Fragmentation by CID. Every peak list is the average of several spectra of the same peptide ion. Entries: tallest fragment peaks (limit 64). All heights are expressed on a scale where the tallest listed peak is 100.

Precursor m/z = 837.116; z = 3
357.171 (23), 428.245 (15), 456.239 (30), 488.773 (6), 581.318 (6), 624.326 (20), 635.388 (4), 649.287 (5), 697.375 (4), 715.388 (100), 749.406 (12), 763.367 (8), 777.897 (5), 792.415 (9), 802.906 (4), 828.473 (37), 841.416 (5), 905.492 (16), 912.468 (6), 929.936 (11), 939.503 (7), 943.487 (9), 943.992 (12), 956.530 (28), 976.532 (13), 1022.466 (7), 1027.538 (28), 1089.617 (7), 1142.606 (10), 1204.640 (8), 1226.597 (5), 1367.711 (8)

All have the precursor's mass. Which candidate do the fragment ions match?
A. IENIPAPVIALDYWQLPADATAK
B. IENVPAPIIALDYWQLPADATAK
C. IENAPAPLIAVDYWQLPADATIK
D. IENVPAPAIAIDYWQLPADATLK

Best fit: D

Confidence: 0.99
Explained peaks:
b3	357.171
a4	428.245
b4	456.239
int PAIAID	581.318
b6	624.326
y7-H2O	697.375
y7	715.388
b8	792.415
y14++	802.906
y8	828.473
b9	905.492
y9-NH3	939.503
y17++	943.487
y17++ 13C	943.992
y9	956.530
b10	976.532
y19++	1027.538
b11	1089.617
y10	1142.606
b12	1204.640
b13	1367.711